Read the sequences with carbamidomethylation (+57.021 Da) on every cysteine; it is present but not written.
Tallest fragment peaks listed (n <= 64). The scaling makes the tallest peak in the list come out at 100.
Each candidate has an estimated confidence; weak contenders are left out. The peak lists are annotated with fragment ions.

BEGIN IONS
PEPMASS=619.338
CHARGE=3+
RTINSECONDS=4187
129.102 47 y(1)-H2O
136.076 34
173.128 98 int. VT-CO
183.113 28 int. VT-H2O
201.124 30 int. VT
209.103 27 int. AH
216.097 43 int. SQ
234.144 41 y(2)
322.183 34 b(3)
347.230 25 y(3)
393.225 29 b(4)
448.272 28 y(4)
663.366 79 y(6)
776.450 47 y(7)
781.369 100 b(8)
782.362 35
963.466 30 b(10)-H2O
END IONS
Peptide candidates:
* IAHAMGAEVTVLSQTLSK 90%
Modifications: none
Calculated monoisotopic mass: 1854.9873 Da
Matched intensity: 91%
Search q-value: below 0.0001
Measured neutral mass: 1854.992 Da
Order not fixed by the main ion series: I1-H3, M5-E8, V9-V11, S13-Q14, S17-K18

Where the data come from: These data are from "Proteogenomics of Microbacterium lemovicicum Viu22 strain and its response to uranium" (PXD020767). The sample comes from Microbacterium sp. LEw-1055. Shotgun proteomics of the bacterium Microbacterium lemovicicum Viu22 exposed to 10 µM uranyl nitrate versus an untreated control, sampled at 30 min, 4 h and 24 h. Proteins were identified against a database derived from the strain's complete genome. Conditions of this sample: strain: Viu22. Proteolysis: trypsin. MS instrument: Q Exactive HF.